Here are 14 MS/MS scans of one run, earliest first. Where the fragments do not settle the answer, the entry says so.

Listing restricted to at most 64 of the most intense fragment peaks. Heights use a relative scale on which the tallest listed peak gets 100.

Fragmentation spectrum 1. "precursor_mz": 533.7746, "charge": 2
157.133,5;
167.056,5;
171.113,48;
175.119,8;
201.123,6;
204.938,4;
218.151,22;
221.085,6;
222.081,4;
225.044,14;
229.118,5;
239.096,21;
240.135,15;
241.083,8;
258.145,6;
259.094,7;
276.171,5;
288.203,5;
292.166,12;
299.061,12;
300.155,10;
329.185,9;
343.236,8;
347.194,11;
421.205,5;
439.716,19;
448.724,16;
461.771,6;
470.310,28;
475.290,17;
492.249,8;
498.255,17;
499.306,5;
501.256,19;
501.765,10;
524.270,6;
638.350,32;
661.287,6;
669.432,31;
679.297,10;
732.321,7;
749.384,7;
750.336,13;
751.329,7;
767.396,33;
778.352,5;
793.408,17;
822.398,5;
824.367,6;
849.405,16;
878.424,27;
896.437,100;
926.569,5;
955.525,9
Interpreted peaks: none
Hits: unassigned

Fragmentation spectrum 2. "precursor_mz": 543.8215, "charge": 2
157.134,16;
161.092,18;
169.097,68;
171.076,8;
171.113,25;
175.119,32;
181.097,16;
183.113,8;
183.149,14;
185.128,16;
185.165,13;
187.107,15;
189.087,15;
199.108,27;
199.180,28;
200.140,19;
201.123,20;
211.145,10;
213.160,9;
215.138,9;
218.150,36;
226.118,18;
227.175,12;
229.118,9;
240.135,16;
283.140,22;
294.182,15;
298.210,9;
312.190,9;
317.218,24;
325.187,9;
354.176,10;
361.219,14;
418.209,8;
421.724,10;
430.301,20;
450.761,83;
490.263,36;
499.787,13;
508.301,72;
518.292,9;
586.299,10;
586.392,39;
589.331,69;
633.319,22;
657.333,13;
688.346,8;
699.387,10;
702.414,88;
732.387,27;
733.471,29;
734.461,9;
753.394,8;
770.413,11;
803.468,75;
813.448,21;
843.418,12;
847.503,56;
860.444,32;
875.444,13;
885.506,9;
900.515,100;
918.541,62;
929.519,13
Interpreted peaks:
y2 +AK 218.15
y3 +V 317.22
y4 +I 430.30
y6 +GV 586.39
y8 +NF 847.50
y9 +A 918.54
y10++ +P 508.30
b2 +AP 169.10
b3 +A 240.14
b4 +N 354.18
b7 +FGV 657.33
b8 +I 770.41
y2-H2O 200.14
y2-NH3 201.12
y10-NH3++ 499.79
b8-NH3 753.39
int(PAN) 283.14
int(NFGV) 418.21
int(PANFGV) 586.30
Hits: {"APANFGVIVAK": "75%", "other": "25%"}

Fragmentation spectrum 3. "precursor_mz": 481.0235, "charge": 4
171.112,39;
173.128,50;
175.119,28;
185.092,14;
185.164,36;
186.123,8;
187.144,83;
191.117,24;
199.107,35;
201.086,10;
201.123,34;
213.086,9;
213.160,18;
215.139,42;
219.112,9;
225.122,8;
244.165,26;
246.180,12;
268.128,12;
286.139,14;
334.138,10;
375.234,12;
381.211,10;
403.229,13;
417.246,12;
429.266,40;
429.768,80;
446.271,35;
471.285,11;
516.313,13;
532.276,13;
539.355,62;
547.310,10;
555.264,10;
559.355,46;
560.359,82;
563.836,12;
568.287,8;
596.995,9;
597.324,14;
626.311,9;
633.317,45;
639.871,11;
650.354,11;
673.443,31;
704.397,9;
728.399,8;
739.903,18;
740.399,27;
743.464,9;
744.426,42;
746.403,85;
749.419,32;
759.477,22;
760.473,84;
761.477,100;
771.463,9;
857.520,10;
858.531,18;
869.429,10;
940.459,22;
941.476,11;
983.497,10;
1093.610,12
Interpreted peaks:
y2 +VK 246.18
y3++ +V 173.13
y5 +PP 539.36
y9 1093.61
y9++ 547.31
y11++ +GK 639.87
y12++ +E 704.40
b2-NH3 225.12
Hits: {"IQSLAEGKPWRDPPVVK selected as M+1": "80%", "other": "20%"}

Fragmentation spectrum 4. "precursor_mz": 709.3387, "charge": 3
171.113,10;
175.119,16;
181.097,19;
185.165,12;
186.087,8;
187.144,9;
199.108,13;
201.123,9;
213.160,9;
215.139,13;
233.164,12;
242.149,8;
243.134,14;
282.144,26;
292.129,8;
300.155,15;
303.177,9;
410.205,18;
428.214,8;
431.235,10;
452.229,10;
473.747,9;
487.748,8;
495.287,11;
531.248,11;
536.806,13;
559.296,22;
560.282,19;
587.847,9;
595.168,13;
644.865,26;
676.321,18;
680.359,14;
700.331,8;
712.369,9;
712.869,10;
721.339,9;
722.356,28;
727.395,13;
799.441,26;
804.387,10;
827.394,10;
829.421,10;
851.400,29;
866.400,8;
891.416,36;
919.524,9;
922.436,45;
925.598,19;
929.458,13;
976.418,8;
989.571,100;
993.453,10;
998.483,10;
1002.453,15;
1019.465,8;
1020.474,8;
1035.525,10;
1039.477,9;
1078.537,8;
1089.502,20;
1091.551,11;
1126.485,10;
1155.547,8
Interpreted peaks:
y6 676.32
y7 +Q 804.39
y8 +S 891.42
y9 +Q 1019.47
b9 993.45
y9-NH3 1002.45
b9-NH3 976.42
b10-NH3 1089.50
y9 13C 1020.47
Hits: {"AAANTYC(cam)QLLQSQSDNNVK selected as M+1": "90%"}
Chemical formula: C87H141N27O33S; Cleavages seen: 5 of 18

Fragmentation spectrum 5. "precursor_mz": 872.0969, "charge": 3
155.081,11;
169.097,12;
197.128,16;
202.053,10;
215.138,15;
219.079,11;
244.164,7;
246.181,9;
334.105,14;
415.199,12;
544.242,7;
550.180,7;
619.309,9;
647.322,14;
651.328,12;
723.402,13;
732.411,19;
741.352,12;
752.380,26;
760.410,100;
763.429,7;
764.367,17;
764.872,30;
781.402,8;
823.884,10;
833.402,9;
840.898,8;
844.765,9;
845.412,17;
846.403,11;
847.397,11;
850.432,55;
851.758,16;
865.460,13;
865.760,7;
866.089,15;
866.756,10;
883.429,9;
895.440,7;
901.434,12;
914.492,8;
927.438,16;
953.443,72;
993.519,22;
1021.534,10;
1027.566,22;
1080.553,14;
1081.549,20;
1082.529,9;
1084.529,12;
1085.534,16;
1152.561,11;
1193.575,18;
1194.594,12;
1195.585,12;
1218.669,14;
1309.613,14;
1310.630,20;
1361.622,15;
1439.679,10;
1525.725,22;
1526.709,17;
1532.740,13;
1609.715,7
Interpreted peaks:
y2 +VK 246.18
y6 741.35
y8 +PD 953.44
y9 +K 1081.55
y10 +A 1152.56
y12 +GT 1310.63
y13 +E 1439.68
y17++ 927.44
b5 647.32
b6 +I 760.41
b8 +PG 914.49
b9 +L 1027.57
b14 1532.74
y17-CH4SO++ 895.44
y20-H2O++ 1082.53
a6 732.41
precursor-CH4SO+++ 850.43
precursor-H2O+++ 865.76
precursor-NH3+++ 866.09
int(M(ox)EG) 334.11
int(PGLM(ox)) 415.20
int(PGLM(ox)E) 544.24
Hits: {"RQFNTIPGLM(ox)EGTAKPDYATC(cam)VK selected as M+1": "99%"}
Chemical formula: C113H181N31O36S2; Cleavages seen: 11 of 22

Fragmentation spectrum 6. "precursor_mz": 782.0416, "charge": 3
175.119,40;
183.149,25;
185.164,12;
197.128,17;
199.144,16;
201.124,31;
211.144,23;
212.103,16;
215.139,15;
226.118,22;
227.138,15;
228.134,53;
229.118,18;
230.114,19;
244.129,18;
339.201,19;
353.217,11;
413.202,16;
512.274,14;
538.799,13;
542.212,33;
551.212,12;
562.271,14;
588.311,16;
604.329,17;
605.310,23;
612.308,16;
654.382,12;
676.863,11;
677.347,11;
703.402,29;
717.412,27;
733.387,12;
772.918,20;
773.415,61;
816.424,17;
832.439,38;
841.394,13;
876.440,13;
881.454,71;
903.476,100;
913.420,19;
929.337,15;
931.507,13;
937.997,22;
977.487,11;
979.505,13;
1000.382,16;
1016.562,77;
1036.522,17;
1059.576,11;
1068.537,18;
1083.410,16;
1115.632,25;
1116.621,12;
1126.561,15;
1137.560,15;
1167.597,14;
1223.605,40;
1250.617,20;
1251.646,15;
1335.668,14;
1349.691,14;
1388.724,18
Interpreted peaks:
y5 604.33
y6 +V 703.40
y7 +E 832.44
y8 +A 903.48
y9 +L 1016.56
y10 +V 1115.63
y15++ 816.42
b2 +LP 211.14
b5 +M(ox)FG 562.27
b8 +C(triox)TD 929.34
b9 +A 1000.38
b10-H2O 1083.41
a2 183.15
Hits: {"LPM(ox)FGC(triox)TDATQVLAEVEEAKK": "85%", "other": "15%"}
Chemical formula: C99H162N24O37S2; Mass error: +2.4 ppm; Cleavages seen: 11 of 20

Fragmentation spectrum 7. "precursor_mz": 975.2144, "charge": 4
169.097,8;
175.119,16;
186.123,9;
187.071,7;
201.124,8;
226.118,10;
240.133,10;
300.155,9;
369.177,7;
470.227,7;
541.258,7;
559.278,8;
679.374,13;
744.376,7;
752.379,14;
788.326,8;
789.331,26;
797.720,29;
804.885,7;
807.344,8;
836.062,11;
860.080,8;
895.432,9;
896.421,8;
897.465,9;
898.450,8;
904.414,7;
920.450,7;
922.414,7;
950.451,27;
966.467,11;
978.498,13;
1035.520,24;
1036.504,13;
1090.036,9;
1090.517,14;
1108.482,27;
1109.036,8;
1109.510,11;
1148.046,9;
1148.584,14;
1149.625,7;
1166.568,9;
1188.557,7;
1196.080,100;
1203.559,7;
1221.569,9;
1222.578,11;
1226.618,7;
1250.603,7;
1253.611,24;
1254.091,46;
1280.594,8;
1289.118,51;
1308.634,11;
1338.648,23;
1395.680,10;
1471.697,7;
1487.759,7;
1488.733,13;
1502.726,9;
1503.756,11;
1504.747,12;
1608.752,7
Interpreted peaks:
y1 +R 175.12
y8 950.45
y11 +TEK 1308.63
y12 +Y 1471.70
y13 +H 1608.75
y13++ 804.89
y18++ 1090.04
y20++ +PD 1196.08
y20+++ 797.72
y21++ +D 1253.61
y21+++ 836.06
y22++ +A 1289.12
y23++ +V 1338.65
b6 559.28
b9 +SEF 922.41
b11 +GE 1108.48
b12 +L 1221.57
y22-NH3++ 1280.59
b2-H2O 169.10
b3-H2O 240.13
b4-H2O 369.18
b5-H2O 470.23
b6-H2O 541.26
b9-H2O 904.41
b12-H2O 1203.56
int(GE) 187.07
int(GEL) 300.16
b12 13C 1222.58
Hits: {"VSAETASEFGELVADPDTNELLHYTEKPETFVSDR selected as M+1": "90%"}
Chemical formula: C170H258N42O63; Cleavages seen: 13 of 34

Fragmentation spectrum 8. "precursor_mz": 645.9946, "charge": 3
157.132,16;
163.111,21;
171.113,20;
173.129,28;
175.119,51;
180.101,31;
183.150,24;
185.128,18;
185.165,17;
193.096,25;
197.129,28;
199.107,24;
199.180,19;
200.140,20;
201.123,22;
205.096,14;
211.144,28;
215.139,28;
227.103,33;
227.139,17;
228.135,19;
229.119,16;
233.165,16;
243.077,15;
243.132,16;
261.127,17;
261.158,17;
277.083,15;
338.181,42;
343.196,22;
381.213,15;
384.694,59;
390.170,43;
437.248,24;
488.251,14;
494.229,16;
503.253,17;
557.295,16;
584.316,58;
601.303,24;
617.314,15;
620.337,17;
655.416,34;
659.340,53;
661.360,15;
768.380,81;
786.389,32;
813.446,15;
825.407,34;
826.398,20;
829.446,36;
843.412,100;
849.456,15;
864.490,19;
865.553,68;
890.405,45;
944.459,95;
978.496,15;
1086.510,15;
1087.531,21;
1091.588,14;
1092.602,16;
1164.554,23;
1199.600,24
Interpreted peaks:
y1 +R 175.12
y2 +Y 338.18
y3 +V 437.25
y4 +F 584.32
y5 +W(ox) 786.39
y6 +G 843.41
y7 +T 944.46
y9 +GY 1164.55
b2 +IM(ox) 261.13
b3 +E 390.17
b4 +L 503.25
b6 +VG 659.34
b8 +LG 829.45
b2-CH4SO 197.13
int(GLG) 228.14
Hits: {"IM(ox)ELVGLGYTGW(ox)FVYR": "75%", "other": "25%"}

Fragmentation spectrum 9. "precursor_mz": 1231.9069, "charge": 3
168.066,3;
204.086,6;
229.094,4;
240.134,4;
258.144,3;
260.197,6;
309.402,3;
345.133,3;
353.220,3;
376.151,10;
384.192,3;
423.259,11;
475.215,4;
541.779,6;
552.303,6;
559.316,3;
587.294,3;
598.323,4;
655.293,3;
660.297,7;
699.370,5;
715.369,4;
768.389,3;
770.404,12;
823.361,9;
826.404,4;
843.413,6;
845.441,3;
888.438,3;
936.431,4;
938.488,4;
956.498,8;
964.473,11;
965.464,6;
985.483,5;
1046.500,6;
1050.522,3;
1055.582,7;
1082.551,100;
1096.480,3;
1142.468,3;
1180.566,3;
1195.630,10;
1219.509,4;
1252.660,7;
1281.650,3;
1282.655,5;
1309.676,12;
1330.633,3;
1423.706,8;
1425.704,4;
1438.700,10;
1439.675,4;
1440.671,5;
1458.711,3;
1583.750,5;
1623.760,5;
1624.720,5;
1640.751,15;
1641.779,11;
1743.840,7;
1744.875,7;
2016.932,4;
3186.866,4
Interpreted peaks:
y2 +IK 260.20
y3 +Y 423.26
y4 +E 552.30
y5 +F 699.37
y6 +A 770.40
y8 +SQ 985.48
y9 +P 1082.55
y9++ 541.78
y10 +L 1195.63
y10++ 598.32
y11 +G 1252.66
y12 +G 1309.68
y13 +N 1423.71
y14 +C(cam) 1583.75
y15 +G 1640.75
y18 +N(deam)NF 2016.93
b3 +GIS 258.14
b6 +LSE 587.29
b7 +Q 715.37
b8 +Q 843.41
b9 +L 956.50
b10 +V 1055.58
b12 +DC(cam) 1330.63
b14 +AG 1458.71
y15-NH3 1623.76
b3-H2O 240.13
b4-H2O 353.22
b8-NH3 826.40
b9-H2O 938.49
b14-H2O 1440.67
int(NGG) 229.09
int(PSQAFE) 660.30
Hits: {"GISLSEQQLVDC(cam)AGAFN(deam)NFGC(cam)NGGLPSQAFEYIK selected as M+1": "50%", "GISLSEQQLVDC(cam)AGAFNN(deam)FGC(cam)NGGLPSQAFEYIK selected as M+1": "30%", "GISLSEQQLVDC(cam)AGAFNNFGC(cam)NGGLPSQAFEYIK selected as M+2": "10%"}

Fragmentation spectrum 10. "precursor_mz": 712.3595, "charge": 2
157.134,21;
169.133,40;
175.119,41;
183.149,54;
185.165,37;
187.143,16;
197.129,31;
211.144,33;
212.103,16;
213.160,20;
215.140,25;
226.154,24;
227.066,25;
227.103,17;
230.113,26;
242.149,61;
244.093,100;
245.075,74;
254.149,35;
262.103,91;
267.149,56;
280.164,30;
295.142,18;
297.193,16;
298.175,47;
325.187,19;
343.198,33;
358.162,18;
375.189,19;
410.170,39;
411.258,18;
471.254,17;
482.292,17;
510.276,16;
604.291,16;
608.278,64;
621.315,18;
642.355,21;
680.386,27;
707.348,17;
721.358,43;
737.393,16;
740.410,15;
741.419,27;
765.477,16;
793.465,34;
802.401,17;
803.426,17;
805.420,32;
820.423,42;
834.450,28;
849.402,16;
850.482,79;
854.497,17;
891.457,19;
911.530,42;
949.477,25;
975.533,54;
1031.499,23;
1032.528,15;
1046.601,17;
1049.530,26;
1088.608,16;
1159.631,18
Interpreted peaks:
y2 +QD 262.10
y3 +L 375.19
y6 +AGT 604.29
b2 +FF 295.14
b3 +D 410.17
b6 +PLS 707.35
b7 +L 820.42
b8 +A 891.46
b10 +GT 1049.53
y2-H2O 244.09
y2-NH3 245.08
y3-NH3 358.16
b7-H2O 802.40
a2 267.15
int(AGT-H2O) 212.10
int(AGT) 230.11
int(LAG) 242.15
int(PLS-H2O) 280.16
int(PLS) 298.18
int(TLQ-H2O) 325.19
int(TLQ) 343.20
int(PLSL) 411.26
Hits: {"FFDPLSLAGTLQD": "99%"}
Chemical formula: C66H98N14O21; Mass error: +0.9 ppm; Cleavages seen: 7 of 12; Protein: Chlorophyll a-b binding protein, chloroplastic (LOC104221518, A0A1U7W9G7); Location: 198-210; Peptide ends: one end was not made by the enzyme

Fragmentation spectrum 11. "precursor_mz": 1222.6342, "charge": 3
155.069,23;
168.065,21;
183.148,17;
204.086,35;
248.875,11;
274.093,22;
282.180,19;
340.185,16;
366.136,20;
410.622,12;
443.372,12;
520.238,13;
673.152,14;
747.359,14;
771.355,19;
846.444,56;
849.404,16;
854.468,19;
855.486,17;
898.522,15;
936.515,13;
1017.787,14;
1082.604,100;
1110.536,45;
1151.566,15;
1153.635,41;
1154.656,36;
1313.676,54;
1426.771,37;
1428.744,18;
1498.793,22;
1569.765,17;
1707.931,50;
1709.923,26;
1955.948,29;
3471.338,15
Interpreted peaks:
y8 898.52
y10 +PS 1082.60
y11 +A 1153.64
y12 +C(cam) 1313.68
y13 +L 1426.77
y16 +PLA 1707.93
y16++ 854.47
b5 520.24
b7 +VQ 747.36
b8 +V 846.44
b18 1955.95
int(PLA) 282.18
int(EPL) 340.19
Hits: {"FSDGIVQVPSLTQDEPLEPLALC(cam)APSPEELGILK selected as M+3": "85%", "other": "15%"}
Chemical formula: C164H264N38O54S; Cleavages seen: 9 of 33

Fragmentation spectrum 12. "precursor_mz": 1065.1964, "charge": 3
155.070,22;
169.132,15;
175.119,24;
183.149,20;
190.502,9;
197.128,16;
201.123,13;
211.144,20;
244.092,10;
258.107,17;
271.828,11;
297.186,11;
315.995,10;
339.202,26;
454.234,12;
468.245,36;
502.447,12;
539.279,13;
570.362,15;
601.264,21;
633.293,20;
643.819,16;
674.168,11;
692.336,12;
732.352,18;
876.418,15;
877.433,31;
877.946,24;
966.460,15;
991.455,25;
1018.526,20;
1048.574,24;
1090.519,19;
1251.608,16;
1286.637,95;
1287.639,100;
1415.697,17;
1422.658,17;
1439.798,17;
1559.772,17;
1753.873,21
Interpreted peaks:
y1 +R 175.12
y8 876.42
y9 +D 991.46
y10 +V 1090.52
y12 +PV 1286.64
y12++ 643.82
y13 +E 1415.70
y16 +PLQ 1753.87
y16++ 877.43
b7-H2O 732.35
int(PLQ) 339.20
int(PLQE) 468.25
y12 13C 1287.64
Hits: {"EGSYLSIYDQPALPLQEPVVDAMEAAIDR selected as M+3": "90%"}
Chemical formula: C141H220N34O48S; Cleavages seen: 7 of 28

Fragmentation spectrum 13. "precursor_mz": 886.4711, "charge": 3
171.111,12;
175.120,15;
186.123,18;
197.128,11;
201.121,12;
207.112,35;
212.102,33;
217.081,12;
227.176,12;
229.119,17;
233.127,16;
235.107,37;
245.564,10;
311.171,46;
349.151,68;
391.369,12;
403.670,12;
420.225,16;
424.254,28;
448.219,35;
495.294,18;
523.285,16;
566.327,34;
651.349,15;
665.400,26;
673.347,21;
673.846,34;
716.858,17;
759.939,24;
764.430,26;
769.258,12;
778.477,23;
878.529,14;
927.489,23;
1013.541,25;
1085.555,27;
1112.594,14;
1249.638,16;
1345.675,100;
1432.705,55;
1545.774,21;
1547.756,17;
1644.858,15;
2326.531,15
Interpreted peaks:
y4 523.29
y5 +Q 651.35
y6 +L 764.43
y7 +Y 927.49
y9 +GT 1085.56
b2 +SF 235.11
b3 +N 349.15
b4 +V 448.22
b10 1013.54
b11 +V 1112.59
a2 207.11
a4 420.23
int(NVP) 311.17
int(PNVL) 424.25
int(PNVLA) 495.29
int(PNVLAA) 566.33
Hits: {"SFNVPNVLAAVISPC(cam)GTYLQTFQK selected as M+3": "90%"}
Chemical formula: C121H188N30O35S; Cleavages seen: 10 of 23

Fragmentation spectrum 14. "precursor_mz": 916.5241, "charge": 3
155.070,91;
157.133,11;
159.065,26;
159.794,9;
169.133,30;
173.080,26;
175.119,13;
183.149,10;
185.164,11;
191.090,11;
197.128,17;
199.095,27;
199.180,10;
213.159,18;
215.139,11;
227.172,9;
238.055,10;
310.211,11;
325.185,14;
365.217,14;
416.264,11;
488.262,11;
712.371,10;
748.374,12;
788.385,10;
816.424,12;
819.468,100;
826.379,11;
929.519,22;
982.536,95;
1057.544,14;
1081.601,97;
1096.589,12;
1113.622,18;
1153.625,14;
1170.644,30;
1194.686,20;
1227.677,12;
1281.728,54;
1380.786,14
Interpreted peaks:
y1 +R 175.12
y7 819.47
y8 +Y 982.54
y9 +V 1081.60
y10 +L 1194.69
y11 +S 1281.73
y12 +V 1380.79
b2 +VI 213.16
b7 816.42
b8 +I 929.52
b10 +LA 1113.62
b11 +G 1170.64
b10-NH3 1096.59
b11-NH3 1153.63
a2 185.16
int(PV-CO) 169.13
int(PV) 197.13
int(AGPV) 325.19
Hits: {"VILNNFDILAGPVVSLVYPLYASIR selected as M+1": "99%"}
Chemical formula: C131H208N30O34; Cleavages seen: 12 of 24; Protein: HVA22-like protein (LOC104221231, A0A1U7VRN0); Location: 13-37

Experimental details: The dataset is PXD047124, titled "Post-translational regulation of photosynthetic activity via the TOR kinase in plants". The sample analysed here came from Nicotiana benthamiana. Sample details: material: leaf; treatment: biotin labelling; extract: streptavidin enrichment of biotinylated proteins. The peptides come from proteins digested with trypsin. MS2 spectra: HCD, acquired on Q Exactive.